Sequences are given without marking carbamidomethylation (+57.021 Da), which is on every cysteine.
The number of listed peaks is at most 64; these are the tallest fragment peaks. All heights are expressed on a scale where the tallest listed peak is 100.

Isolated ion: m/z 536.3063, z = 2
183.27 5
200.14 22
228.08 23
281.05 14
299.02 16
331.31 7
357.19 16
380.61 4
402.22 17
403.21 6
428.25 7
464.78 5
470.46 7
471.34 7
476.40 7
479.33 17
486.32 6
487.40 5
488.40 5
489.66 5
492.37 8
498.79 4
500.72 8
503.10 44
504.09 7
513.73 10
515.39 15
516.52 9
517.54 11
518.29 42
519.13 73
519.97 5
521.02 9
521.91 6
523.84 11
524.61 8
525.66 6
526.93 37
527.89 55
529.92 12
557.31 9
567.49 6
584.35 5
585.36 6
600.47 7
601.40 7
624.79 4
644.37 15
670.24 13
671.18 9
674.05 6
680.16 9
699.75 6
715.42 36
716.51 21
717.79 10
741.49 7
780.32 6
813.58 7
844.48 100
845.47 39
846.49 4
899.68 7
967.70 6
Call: NLEAEIAALK (99%)
Mods: none; Precursor error: +0.8 ppm; Bond coverage: 7 of 9; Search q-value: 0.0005; Source protein: Rhodanese domain-containing protein (KP509_05G078000, A0A8T2UQ94); Position in protein: 317-326; Taxon: Ceratopteris richardii; Neutral mass: 1070.598 Da; Stretches of unproven order: A8-K10
Peaks accounted for:
| m/z | ion |
|---|---|
| 200.14 | a2 |
| 228.08 | b2 |
| 331.31 | y3 |
| 357.19 | b3 |
| 402.22 | y4 |
| 403.21 | y4 isotope |
| 428.25 | b4 |
| 479.33 | y9++ |
| 515.39 | y5 |
| 526.93 | prec-H2O++ |
| 557.31 | b5 |
| 644.37 | y6 |
| 670.24 | b6 |
| 715.42 | y7 |
| 716.51 | y7 isotope |
| 741.49 | b7 |
| 844.48 | y8 |
| 845.47 | y8 isotope |

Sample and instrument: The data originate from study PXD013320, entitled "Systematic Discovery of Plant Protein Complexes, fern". The material is from Ceratopteris richardii. The sample: run type: fraction series; material: frond extract; extract: native extract, size exclusion chromatography. The peptides come from proteins digested with trypsin. The peptides were measured on Orbitrap Fusion. Expect fragment mass errors of up to 0.5 m/z.